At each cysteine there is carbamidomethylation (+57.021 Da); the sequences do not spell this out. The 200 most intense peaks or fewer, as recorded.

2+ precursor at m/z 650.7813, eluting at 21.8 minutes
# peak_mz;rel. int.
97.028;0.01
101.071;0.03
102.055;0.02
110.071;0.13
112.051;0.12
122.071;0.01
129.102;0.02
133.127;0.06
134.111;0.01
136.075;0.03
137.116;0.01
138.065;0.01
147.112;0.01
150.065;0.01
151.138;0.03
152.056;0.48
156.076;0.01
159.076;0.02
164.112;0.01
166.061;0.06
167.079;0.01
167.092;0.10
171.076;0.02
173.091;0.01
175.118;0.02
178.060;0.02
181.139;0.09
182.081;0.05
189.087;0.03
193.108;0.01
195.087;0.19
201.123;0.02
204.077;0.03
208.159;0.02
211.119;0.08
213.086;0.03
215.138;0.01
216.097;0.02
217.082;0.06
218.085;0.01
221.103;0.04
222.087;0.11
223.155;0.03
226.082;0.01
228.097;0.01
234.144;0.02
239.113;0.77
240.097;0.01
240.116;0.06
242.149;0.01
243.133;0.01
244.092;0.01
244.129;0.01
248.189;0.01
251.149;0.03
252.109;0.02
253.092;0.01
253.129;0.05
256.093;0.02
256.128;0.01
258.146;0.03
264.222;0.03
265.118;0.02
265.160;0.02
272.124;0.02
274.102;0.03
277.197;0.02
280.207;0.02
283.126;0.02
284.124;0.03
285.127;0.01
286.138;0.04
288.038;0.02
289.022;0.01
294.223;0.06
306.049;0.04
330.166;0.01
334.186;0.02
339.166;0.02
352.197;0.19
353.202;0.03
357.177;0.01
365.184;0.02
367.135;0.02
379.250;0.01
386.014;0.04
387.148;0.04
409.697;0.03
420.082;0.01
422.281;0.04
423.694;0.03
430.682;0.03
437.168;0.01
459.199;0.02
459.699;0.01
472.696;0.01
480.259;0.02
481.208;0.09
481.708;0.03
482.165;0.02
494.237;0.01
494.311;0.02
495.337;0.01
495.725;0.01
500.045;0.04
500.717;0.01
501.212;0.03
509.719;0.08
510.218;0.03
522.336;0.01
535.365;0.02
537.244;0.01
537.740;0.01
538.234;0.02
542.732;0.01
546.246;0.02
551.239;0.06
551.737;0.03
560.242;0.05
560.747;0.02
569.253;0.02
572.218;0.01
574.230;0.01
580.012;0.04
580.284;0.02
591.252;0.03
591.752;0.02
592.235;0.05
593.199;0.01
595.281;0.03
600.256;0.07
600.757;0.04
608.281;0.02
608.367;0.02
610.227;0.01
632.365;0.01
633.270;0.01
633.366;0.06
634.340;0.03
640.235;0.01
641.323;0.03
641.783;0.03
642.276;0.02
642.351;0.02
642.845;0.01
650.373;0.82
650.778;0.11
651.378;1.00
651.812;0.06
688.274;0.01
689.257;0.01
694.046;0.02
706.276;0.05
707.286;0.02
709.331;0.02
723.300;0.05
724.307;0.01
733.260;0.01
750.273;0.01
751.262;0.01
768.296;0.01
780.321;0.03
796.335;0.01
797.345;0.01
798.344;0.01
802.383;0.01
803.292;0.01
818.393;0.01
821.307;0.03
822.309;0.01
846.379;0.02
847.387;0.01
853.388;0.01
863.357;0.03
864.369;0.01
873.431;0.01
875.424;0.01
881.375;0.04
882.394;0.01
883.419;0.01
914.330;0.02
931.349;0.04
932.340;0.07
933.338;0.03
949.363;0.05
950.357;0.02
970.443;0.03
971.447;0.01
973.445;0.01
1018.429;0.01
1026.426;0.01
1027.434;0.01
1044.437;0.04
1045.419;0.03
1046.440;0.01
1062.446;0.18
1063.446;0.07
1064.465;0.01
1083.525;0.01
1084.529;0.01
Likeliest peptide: THIQDNHDGTY
Confidence in the match: very high, 99%
Chemical formula: C54H77N17O21
Monoisotopic mass: 1299.5480 Da
Error: +0.0 ppm
Explained intensity: 38%
Cleavages seen: 10 of 10
Source protein: Filamin-A (FLNA, P21333)
Protein positions: 1594-1604
Measured neutral mass: 1299.548 Da
Stretches of unproven order: none
Explained peaks: immonium Q 101.071, immonium H 110.071, immonium Y 136.075, internal GT 159.076, y1 182.081, a2 211.119, internal QD-CO 216.097, b2-H2O 221.103, internal HI-CO 223.155, b2 239.113, b2 isotope 240.116, internal IQ 242.149, internal QD 244.092, internal HI 251.149, internal NH 252.109, internal HD 253.092, internal DGT-H2O 256.093, y2-H2O 265.118, internal DGT 274.102, y2 283.126, b3-H2O 334.186, b3 352.197, b3 isotope 353.202, internal IQD 357.177, internal DNH 367.135, b7++ 423.694, y4-H2O 437.168, b8-NH3++ 472.696, b4 480.259, b8++ 481.208, b8++ isotope 481.708, internal DNHD 482.165, internal HIQD 494.237, b9-H2O++ 500.717, b9++ 509.719, b9++ isotope 510.218, b10-H2O++ 551.239, b10-H2O++ isotope 551.737, b10++ 560.242, b10++ isotope 560.747, y5-H2O 574.230, y10-H2O++ 591.252, y10-H2O++ isotope 591.752, y5 592.235, b5 595.281, y10++ 600.256, y10++ isotope 600.757, precursor++ 650.778, y6-NH3 689.257, y6 706.276, b6 709.331, y7-H2O 803.292, a7 818.393, y7 821.307, y7 isotope 822.309, b7 846.379, b7 isotope 847.387, y8-H2O 931.349, y8-NH3 932.340, y8-NH3 isotope 933.338, y8 949.363, b9 1018.429, y9-H2O 1044.437, y9-NH3 1045.419, y9 1062.446, y9 isotope 1063.446

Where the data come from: This sample is of Homo sapiens origin. The peptide ions were fragmented by HCD.